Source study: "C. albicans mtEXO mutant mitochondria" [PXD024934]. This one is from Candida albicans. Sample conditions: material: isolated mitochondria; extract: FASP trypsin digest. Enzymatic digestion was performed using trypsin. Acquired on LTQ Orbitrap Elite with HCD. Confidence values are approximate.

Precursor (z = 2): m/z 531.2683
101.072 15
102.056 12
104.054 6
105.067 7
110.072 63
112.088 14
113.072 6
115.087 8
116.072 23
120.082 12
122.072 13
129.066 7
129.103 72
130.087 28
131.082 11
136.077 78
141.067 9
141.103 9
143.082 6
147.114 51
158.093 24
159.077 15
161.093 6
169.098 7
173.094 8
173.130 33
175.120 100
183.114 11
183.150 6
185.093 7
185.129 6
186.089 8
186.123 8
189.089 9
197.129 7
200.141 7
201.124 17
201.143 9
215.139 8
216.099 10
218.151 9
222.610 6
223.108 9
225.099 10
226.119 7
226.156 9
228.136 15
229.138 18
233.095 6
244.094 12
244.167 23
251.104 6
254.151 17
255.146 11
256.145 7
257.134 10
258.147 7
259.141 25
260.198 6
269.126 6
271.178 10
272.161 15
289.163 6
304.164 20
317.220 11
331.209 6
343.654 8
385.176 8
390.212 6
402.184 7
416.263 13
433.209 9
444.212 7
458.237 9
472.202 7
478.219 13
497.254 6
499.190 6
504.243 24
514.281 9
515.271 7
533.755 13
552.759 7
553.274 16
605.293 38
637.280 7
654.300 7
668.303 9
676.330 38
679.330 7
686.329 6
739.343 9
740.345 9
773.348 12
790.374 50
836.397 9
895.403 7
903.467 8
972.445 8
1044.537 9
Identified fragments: y1+ at 175.12, y7+ at 790.37, y6+ at 676.33, y5+ at 605.29, y4+ at 504.24, y1-NH3+ at 158.09, a3+ at 244.17, y2+ at 304.16, b3-H2O+ at 254.15, b2+ at 159.08, b3+ at 272.16, imm(R-NH3) at 112.09, y7-NH3+ at 773.35, imm(E) at 102.06, a2+ at 131.08, b2-H2O+ at 141.07, y3+ at 433.21, y8+ at 903.47
Candidate: ASLNATAEER
Assignment confidence: confident, 99%
Not ruled out: none
Elemental formula: C42H72N14O18
Monoisotopic mass: 1060.5149 Da
Cleavages seen: 8 of 9
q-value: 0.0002
Species: Candida albicans
Observed mass: 1060.522 Da
Order not fixed by the main ion series: A1-S2